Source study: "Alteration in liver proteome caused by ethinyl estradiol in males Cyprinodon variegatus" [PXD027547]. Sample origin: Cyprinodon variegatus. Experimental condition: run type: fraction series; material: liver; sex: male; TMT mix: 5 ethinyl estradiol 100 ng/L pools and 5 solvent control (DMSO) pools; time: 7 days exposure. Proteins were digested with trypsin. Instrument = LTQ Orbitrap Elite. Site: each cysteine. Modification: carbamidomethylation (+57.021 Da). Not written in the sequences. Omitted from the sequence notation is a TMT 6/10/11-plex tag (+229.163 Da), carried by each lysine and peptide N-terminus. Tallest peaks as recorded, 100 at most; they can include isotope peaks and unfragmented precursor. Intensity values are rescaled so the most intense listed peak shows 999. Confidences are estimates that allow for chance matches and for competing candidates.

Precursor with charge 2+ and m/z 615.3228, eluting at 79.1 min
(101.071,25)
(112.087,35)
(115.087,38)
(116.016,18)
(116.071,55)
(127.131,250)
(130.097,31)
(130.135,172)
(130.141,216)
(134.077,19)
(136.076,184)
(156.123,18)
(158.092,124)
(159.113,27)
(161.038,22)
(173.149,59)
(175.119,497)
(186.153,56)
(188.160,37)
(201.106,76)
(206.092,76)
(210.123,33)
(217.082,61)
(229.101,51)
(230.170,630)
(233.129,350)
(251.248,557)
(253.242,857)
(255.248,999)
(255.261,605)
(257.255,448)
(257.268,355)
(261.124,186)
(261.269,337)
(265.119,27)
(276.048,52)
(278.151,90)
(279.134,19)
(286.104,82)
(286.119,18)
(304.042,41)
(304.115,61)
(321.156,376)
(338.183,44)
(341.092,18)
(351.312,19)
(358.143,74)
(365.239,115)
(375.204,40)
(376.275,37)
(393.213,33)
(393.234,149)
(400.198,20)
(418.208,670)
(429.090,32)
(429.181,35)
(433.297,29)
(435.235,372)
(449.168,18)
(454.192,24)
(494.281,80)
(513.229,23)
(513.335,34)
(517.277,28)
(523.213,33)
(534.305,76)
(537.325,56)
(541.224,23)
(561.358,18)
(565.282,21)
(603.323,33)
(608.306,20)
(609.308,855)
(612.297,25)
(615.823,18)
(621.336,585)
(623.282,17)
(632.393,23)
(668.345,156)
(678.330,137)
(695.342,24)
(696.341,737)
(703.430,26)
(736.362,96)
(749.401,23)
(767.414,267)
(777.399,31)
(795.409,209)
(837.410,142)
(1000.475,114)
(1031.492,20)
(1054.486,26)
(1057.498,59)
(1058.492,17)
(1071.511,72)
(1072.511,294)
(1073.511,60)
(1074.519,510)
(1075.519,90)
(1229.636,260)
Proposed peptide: YTDSVPYR 0.99
Mods: only the fixed ones
Formula: C53[13C]4H85N12[15N]O17
Error: +1.6 ppm
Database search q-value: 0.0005
Precursor neutral mass: 1228.631 Da
Order not fixed by the main ion series: none
Peak identities: 112.087 immonium R-NH3, 127.131 reporter ion, 130.135 reporter ion, 130.141 reporter ion, 136.076 immonium Y, 158.092 y_1-NH3, 175.119 y_1, 230.170 intact tag, 286.104 internal TDS-H2O, 304.115 internal TDS, 321.156 y_2-NH3, 338.183 y_2, 365.239 a_1, 393.234 b_1, 418.208 y_3-NH3, 435.235 y_3, 494.281 b_2, 517.277 y_4-NH3, 534.305 y_4, 603.323 y_5-H2O, 609.308 b_3, 621.336 y_5, 668.345 a_4, 678.330 b_4-H2O, 696.341 b_4, 736.362 y_6, 767.414 a_5, 777.399 b_5-H2O, 795.409 b_5, 837.410 y_7, 1229.636 parent